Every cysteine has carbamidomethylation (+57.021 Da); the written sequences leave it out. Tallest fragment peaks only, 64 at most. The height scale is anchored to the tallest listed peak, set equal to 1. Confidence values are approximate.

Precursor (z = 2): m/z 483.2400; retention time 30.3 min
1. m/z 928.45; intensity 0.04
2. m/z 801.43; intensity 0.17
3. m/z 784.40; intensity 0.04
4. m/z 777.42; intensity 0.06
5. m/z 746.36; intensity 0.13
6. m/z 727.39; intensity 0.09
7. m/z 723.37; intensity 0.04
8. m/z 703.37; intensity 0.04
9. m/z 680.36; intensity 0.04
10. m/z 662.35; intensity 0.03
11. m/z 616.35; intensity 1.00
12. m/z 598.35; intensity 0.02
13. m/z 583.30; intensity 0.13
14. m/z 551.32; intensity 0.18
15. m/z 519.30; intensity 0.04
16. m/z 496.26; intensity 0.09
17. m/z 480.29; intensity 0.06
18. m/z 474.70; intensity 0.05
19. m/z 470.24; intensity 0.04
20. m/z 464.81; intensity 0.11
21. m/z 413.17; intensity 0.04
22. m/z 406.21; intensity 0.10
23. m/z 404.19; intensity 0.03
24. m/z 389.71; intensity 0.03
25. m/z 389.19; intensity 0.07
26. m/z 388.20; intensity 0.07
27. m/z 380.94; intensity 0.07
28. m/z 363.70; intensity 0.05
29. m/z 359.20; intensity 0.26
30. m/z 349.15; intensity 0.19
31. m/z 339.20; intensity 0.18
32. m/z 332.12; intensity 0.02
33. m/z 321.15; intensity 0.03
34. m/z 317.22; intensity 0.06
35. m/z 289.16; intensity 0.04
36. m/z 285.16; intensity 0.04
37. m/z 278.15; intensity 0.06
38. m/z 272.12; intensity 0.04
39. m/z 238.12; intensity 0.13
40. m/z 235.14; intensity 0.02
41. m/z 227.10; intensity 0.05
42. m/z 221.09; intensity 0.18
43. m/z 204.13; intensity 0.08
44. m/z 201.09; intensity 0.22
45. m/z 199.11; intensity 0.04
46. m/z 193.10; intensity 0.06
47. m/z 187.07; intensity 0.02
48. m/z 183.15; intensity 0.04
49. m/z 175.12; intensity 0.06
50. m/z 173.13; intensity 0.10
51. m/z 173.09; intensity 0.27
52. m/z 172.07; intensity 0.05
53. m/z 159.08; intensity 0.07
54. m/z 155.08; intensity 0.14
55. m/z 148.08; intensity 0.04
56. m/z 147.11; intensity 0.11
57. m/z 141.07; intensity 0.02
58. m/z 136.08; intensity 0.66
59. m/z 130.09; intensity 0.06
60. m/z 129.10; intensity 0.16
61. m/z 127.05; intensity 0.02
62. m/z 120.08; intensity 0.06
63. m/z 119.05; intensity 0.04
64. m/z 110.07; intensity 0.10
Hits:
#1 YGQPIQMK as its M+1 isotope 0.85
#2 YGQ(+0.98)PIQMK 0.05
PTMs: none | Elemental formula: C43H69N11O12S | Calculated mass: 963.4848 Da | Source protein: Heat shock 70 kDa protein 4L (HSPA4L, O95757) | Observed mass: 964.465 Da (M+1 peak)
Peaks accounted for, assuming the first:
1. m/z 928.45; intensity 0.04; ann ?
2. m/z 801.43; intensity 0.17; ann y7
3. m/z 784.40; intensity 0.04; ann y7-NH3
4. m/z 777.42; intensity 0.06; ann ?
5. m/z 746.36; intensity 0.13; ann ?
6. m/z 727.39; intensity 0.09; ann y6-NH3
7. m/z 723.37; intensity 0.04; ann ?
8. m/z 703.37; intensity 0.04; ann ?
9. m/z 680.36; intensity 0.04; ann ?
10. m/z 662.35; intensity 0.03; ann ?
11. m/z 616.35; intensity 1.00; ann y5
12. m/z 598.35; intensity 0.02; ann ?
13. m/z 583.30; intensity 0.13; ann ?
14. m/z 551.32; intensity 0.18; ann ?
15. m/z 519.30; intensity 0.04; ann y4
16. m/z 496.26; intensity 0.09; ann ?
17. m/z 480.29; intensity 0.06; ann ?
18. m/z 474.70; intensity 0.05; ann ?
19. m/z 470.24; intensity 0.04; ann internal PIQM
20. m/z 464.81; intensity 0.11; ann ?
21. m/z 413.17; intensity 0.04; ann ?
22. m/z 406.21; intensity 0.10; ann y3
23. m/z 404.19; intensity 0.03; ann ?
24. m/z 389.71; intensity 0.03; ann ?
25. m/z 389.19; intensity 0.07; ann y3-NH3
26. m/z 388.20; intensity 0.07; ann y3-H2O
27. m/z 380.94; intensity 0.07; ann ?
28. m/z 363.70; intensity 0.05; ann ?
29. m/z 359.20; intensity 0.26; ann ?
30. m/z 349.15; intensity 0.19; ann b3
31. m/z 339.20; intensity 0.18; ann internal QPI
32. m/z 332.12; intensity 0.02; ann b3-NH3
33. m/z 321.15; intensity 0.03; ann a3
34. m/z 317.22; intensity 0.06; ann ?
35. m/z 289.16; intensity 0.04; ann ?
36. m/z 285.16; intensity 0.04; ann ?
37. m/z 278.15; intensity 0.06; ann y2
38. m/z 272.12; intensity 0.04; ann ?
39. m/z 238.12; intensity 0.13; ann ?
40. m/z 235.14; intensity 0.02; ann ?
41. m/z 227.10; intensity 0.05; ann ?
42. m/z 221.09; intensity 0.18; ann b2
43. m/z 204.13; intensity 0.08; ann ?
44. m/z 201.09; intensity 0.22; ann ?
45. m/z 199.11; intensity 0.04; ann ?
46. m/z 193.10; intensity 0.06; ann a2
47. m/z 187.07; intensity 0.02; ann ?
48. m/z 183.15; intensity 0.04; ann ?
49. m/z 175.12; intensity 0.06; ann ?
50. m/z 173.13; intensity 0.10; ann ?
51. m/z 173.09; intensity 0.27; ann ?
52. m/z 172.07; intensity 0.05; ann ?
53. m/z 159.08; intensity 0.07; ann ?
54. m/z 155.08; intensity 0.14; ann ?
55. m/z 148.08; intensity 0.04; ann ?
56. m/z 147.11; intensity 0.11; ann y1
57. m/z 141.07; intensity 0.02; ann ?
58. m/z 136.08; intensity 0.66; ann Imm-Y
59. m/z 130.09; intensity 0.06; ann y1-NH3
60. m/z 129.10; intensity 0.16; ann y1-H2O
61. m/z 127.05; intensity 0.02; ann ?
62. m/z 120.08; intensity 0.06; ann ?
63. m/z 119.05; intensity 0.04; ann ?
64. m/z 110.07; intensity 0.10; ann ?

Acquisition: Sample from Homo sapiens. The protein sample was treated with trypsin for digestion. The fragmentation method was HCD.